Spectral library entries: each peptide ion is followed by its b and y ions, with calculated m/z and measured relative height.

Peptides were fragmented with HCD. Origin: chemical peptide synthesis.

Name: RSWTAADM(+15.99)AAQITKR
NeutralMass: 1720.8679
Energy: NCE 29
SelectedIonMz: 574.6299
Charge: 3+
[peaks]
• 175.119: 39 [y1]
• 259.176: 4 [y4++]
• 301.656: 4 [b5++]
• 303.214: 13 [y2]
• 323.206: 13 [y5++]
• 337.174: 13 [b6++]
• 358.724: 43 [y6++]
• 394.243: 22 [y7++]
• 394.688: 30 [b7++]
• 404.262: 61 [y3]
• 430.220: 9 [b3]
• 467.761: 43 [y8++]
• 468.206: 100 [b8++]
• 503.724: 39 [b9++]
• 517.346: 74 [y4]
• 525.274: 22 [y9++]
• 531.267: 26 [b4]
• 539.243: 13 [b10++]
• 560.793: 9 [y10++]
• 602.305: 52 [b5]
• 645.404: 91 [y5]
• 673.342: 35 [b6]
• 716.441: 65 [y6]
• 787.478: 39 [y7]
• 788.369: 65 [b7]
• 935.404: 17 [b8]
• 1006.441: 13 [b9]
• 1077.478: 9 [b10]
//

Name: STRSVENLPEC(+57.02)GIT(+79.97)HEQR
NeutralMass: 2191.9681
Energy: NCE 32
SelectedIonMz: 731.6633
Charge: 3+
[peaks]
• 175.119: 10 [y1]
• 285.143: 7 [y4++]
• 303.178: 16 [y2]
• 387.691: 9 [b7++]
• 432.220: 13 [y3]
• 444.233: 9 [b8++]
• 569.279: 17 [y4]
• 653.766: 28 [y10++]
• 660.331: 22 [b6]
• 722.348: 15 [b13++]
• 774.374: 100 [b7]
• 887.458: 93 [b8]
• 920.399: 9 [y7]
• 1113.553: 20 [b10]
• 1306.525: 15 [y10]
• 1330.606: 6 [b12]
//

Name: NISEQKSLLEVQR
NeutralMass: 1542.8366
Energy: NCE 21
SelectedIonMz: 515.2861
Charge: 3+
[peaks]
• 228.134: 13 [b2]
• 303.178: 1 [y2]
• 322.690: 1 [y5++]
• 402.246: 3 [y3]
• 531.289: 7 [y4]
• 550.825: 3 [y9++]
• 615.346: 4 [y10++]
• 644.373: 7 [y5]
• 658.862: 100 [y11++]
• 787.394: 1 [b7]
• 844.489: 2 [y7]
• 900.479: 2 [b8]
//

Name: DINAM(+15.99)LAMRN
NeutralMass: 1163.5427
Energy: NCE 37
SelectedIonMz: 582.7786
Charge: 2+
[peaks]
• 133.061: 46 [y1]
• 229.118: 60 [b2]
• 289.162: 31 [y2]
• 343.161: 46 [b3]
• 376.183: 3 [y6++]
• 414.198: 27 [b4]
• 420.202: 50 [y3]
• 491.239: 94 [y4]
• 561.234: 5 [b5]
• 604.324: 100 [y5]
• 751.359: 39 [y6]
• 822.396: 35 [y7]
• 936.439: 32 [y8]
//

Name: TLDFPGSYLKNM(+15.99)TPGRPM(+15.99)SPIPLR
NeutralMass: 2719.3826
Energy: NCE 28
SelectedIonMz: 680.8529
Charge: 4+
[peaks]
• 175.119: 6 [y1]
• 215.139: 25 [b2]
• 330.166: 42 [b3]
• 477.234: 4 [b4]
• 561.795: 7 [b10++]
• 574.287: 1 [b5]
• 576.308: 3 [y15+++]
• 618.848: 6 [y11++]
• 668.357: 3 [y17+++]
• 669.372: 3 [y12++]
• 697.368: 4 [y18+++]
• 716.375: 7 [y19+++]
• 742.889: 3 [y13++]
• 748.726: 100 [y20+++]
• 779.385: 3 [b21+++]
• 797.749: 21 [y21+++]
• 799.911: 7 [y14++]
• 836.091: 47 [y22+++]
• 863.958: 6 [y15++]
• 873.786: 1 [y23+++]
• 920.500: 3 [y16++]
• 1122.583: 3 [b10]
• 1168.574: 3 [b21++]
//

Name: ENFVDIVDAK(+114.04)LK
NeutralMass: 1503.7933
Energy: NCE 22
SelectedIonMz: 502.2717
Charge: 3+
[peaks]
• 244.093: 8 [b2]
• 287.190: 2 [y4++]
• 344.703: 12 [y5++]
• 391.161: 6 [b3]
• 394.237: 30 [y6++]
• 450.779: 11 [y7++]
• 490.230: 3 [b4]
• 502.335: 15 [y3]
• 508.293: 26 [y8++]
• 557.827: 18 [y9++]
• 573.372: 20 [y4]
• 605.257: 13 [b5]
• 631.361: 20 [y10++]
• 688.399: 100 [y5]
• 718.341: 39 [b6]
• 787.467: 37 [y6]
• 817.409: 2 [b7]
• 900.551: 3 [y7]
• 1015.578: 5 [y8]
//

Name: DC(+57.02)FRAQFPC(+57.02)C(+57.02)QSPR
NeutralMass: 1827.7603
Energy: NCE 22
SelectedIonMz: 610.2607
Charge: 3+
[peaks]
• 175.119: 2 [y1]
• 272.172: 5 [y2]
• 276.065: 12 [b2]
• 324.150: 2 [y5++]
• 359.204: 8 [y3]
• 389.669: 20 [b6++]
• 452.692: 100 [y7++]
• 463.203: 32 [b7++]
• 487.262: 8 [y4]
• 511.729: 7 [b8++]
• 526.226: 20 [y8++]
• 579.234: 2 [b4]
• 591.745: 4 [b9++]
• 647.293: 16 [y5]
• 650.271: 2 [b5]
• 703.824: 7 [y11++]
• 735.789: 1 [b11++]
• 777.359: 33 [y12++]
• 778.330: 47 [b6]
• 807.324: 15 [y6]
• 904.376: 66 [y7]
• 925.398: 49 [b7]
• 1051.445: 6 [y8]
//

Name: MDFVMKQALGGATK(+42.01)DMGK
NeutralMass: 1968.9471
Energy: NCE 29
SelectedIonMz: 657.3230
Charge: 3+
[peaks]
• 147.113: 20 [y1]
• 204.134: 13 [y2]
• 247.075: 35 [b2]
• 335.175: 7 [y3]
• 361.181: 11 [y6++]
• 394.143: 25 [b3]
• 450.202: 13 [y4]
• 493.212: 16 [b4]
• 510.263: 6 [y10++]
• 620.307: 15 [y5]
• 673.858: 22 [y13++]
• 721.355: 30 [y6]
• 739.379: 27 [y14++]
• 788.913: 20 [y15++]
• 792.392: 18 [y7]
• 849.413: 26 [y8]
• 862.447: 28 [y16++]
• 880.406: 6 [b7]
• 906.435: 100 [y9]
• 919.961: 19 [y17++]
• 951.443: 25 [b8]
• 1019.519: 20 [y10]
• 1090.556: 14 [y11]
• 1218.615: 7 [y12]
//

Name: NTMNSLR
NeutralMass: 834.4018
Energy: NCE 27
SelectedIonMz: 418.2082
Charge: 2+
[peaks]
• 175.119: 10 [y1]
• 216.098: 24 [b2]
• 288.203: 5 [y2]
• 310.663: 2 [y5++]
• 347.138: 2 [b3]
• 361.187: 4 [y6++]
• 375.235: 15 [y3]
• 489.278: 78 [y4]
• 620.318: 100 [y5]
• 721.366: 13 [y6]
//

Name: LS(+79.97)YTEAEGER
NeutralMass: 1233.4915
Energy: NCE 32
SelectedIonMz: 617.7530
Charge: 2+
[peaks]
• 175.119: 23 [y1]
• 281.090: 12 [b2]
• 304.162: 2 [y2]
• 361.183: 44 [y3]
• 396.180: 4 [y7++]
• 490.226: 31 [y4]
• 561.263: 81 [y5]
• 690.305: 70 [y6]
• 791.353: 100 [y7]
• 954.416: 36 [y8]
• 1121.415: 6 [y9]
//

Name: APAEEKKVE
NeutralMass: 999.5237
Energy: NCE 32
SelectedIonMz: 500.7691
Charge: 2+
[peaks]
• 148.060: 11 [y1]
• 169.097: 20 [b2]
• 240.134: 8 [b3]
• 247.129: 8 [y2]
• 369.177: 6 [b4]
• 375.224: 10 [y3]
• 416.724: 13 [y7++]
• 427.243: 9 [b8++]
• 465.251: 100 [y8++]
• 503.319: 4 [y4]
• 632.361: 7 [y5]
• 761.404: 13 [y6]
• 832.441: 24 [y7]
//

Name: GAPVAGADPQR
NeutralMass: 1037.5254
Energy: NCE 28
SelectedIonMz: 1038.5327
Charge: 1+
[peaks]
• 175.119: 5 [y1]
• 226.119: 1 [b3]
• 396.224: 1 [b5]
• 400.230: 100 [y3]
• 639.310: 1 [b8]
//

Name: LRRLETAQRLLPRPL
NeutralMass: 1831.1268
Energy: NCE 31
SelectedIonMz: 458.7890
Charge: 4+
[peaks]
• 132.102: 33 [y1]
• 229.155: 33 [y2]
• 375.560: 33 [b9+++]
• 482.309: 100 [y4]
• 582.864: 67 [y10++]
//